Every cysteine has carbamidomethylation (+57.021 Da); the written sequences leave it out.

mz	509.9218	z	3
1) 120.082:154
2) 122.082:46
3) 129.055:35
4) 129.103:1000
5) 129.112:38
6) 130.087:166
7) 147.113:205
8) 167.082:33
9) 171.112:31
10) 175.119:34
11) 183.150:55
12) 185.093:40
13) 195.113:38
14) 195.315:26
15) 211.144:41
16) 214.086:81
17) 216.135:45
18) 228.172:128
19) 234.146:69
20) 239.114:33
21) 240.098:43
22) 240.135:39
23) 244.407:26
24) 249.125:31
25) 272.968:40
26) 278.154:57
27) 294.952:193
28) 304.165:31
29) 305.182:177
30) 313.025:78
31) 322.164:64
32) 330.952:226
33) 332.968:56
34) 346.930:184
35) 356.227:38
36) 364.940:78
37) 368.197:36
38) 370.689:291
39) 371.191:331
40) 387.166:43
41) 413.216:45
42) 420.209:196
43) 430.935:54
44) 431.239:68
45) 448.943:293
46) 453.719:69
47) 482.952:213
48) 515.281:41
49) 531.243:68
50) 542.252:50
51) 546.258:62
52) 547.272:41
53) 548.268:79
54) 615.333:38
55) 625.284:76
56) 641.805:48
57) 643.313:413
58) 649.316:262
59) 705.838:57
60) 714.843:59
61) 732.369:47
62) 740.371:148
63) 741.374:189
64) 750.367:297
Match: VKQQFM(+15.99)TTQDASK
Match confidence: 99%
Next best: none
Error: +2.4 ppm
Explained intensity: 43%
Backbone bonds with an ion: 10 of 12
Organism: Homo sapiens
Precursor neutral mass: 1526.744 Da
Order taken from the database: Q4-M6
Matched peaks:
129.103,y1-H2O
750.367,y7
649.316,y6
147.113,y1
420.209,y4
305.182,y3
130.087,y1-NH3
120.082,imm(F)
228.172,b2
548.268,y5
234.146,y2
531.243,y5-NH3
546.258,b9-NH3²⁺
714.843,y12²⁺
705.838,y12-H2O²⁺
216.135,y2-H2O
211.144,b2-NH3
356.227,b3

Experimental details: The sample was taken from Homo sapiens. The enzyme used for digestion was trypsin. The spectra were recorded with HCD fragmentation.